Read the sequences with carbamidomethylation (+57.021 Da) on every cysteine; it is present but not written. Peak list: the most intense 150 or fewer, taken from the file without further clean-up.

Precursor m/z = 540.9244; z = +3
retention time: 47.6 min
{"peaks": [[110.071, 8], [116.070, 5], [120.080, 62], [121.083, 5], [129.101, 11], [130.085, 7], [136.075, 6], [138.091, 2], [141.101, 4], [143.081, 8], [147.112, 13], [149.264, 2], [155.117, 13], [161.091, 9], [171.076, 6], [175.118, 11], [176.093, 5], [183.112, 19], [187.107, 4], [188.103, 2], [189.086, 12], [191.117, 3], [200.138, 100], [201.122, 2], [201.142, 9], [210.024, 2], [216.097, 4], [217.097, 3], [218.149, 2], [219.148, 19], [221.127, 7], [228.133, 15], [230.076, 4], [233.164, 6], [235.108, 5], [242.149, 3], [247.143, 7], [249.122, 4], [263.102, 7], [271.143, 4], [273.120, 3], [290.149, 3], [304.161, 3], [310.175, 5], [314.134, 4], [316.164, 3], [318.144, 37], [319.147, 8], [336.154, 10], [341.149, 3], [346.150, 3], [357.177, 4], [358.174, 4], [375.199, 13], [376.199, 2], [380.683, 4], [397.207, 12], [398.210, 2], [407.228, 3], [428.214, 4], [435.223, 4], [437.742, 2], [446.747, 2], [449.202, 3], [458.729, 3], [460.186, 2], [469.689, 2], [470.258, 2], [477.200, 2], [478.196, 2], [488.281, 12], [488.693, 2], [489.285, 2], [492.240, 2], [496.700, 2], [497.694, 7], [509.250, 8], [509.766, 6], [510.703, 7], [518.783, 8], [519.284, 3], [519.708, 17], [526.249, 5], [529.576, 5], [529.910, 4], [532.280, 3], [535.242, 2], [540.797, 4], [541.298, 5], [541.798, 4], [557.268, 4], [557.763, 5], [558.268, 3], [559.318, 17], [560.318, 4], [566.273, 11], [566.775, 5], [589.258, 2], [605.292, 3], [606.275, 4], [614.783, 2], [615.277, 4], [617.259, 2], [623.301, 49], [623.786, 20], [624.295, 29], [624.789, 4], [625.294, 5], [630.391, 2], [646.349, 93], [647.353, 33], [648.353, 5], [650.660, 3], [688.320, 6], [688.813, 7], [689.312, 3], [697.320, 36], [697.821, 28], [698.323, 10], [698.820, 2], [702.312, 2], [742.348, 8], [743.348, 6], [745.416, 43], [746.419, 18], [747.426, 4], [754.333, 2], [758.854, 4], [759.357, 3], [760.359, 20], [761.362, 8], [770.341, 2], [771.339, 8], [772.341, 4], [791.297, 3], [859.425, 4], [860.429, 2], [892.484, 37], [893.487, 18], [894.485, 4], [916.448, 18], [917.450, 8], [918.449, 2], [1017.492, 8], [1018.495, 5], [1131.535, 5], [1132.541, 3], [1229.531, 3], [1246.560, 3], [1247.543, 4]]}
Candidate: NLFDNTGVHPESYK
Confidence in the match: firm, 99%
Modified residues: none
Molecular formula: C72H105N19O24
Theoretical neutral mass: 1619.7580 Da
Precursor mass error: -4.1 ppm
Backbone bonds with an ion: 12 of 13
Annotated peaks:
immonium H: 110.071
immonium F: 120.080
immonium F iso1: 121.083
y1-H2O: 129.101
y1-NH3: 130.085
immonium Y: 136.075
y1: 147.112
internal NT-CO: 188.103
a2: 200.138
a2 iso1: 201.142
internal NT: 216.097
b2: 228.133
internal DN: 230.076
internal FD-CO: 235.108
internal FD: 263.102
internal NTG: 273.120
y2: 310.175
internal PES: 314.134
b3-NH3: 358.174
b3: 375.199
b3 iso1: 376.199
y6++: 380.683
y3: 397.207
y3 iso1: 398.210
y8++: 458.729
y9++: 509.250
y4: 526.249
y10-H2O++: 557.268
y10-NH3++: 557.763
y10-NH3++ iso1: 558.268
y10++: 566.273
y10++ iso1: 566.775
y5-H2O: 605.292
y5-NH3: 606.275
y11-H2O++: 614.783
y11-NH3++: 615.277
y5: 623.301
y11++: 623.786
y12-H2O++: 688.320
y12-NH3++: 688.813
y12-NH3++ iso1: 689.312
y12++: 697.320
y12++ iso1: 697.821
y12++ iso2: 698.323
y12++ iso3: 698.820
y6-H2O: 742.348
y6-H2O iso1: 743.348
y6: 760.359
y6 iso1: 761.362
y7: 859.425
y7 iso1: 860.429
y8: 916.448
y8 iso1: 917.450
y8 iso2: 918.449
y9: 1017.492
y9 iso1: 1018.495
y10: 1131.535
y10 iso1: 1132.541
y11-NH3: 1229.531
y11: 1246.560

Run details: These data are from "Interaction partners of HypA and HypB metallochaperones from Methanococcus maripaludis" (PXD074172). The sample derives from Methanococcus maripaludis. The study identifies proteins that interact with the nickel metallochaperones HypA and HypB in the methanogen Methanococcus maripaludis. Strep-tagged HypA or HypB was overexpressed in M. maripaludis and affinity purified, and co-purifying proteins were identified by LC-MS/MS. Experimental condition: material: Strep-Tactin affinity-purified protein complexes. The protein sample was treated with trypsin for digestion. Acquired on Orbitrap Fusion Lumos.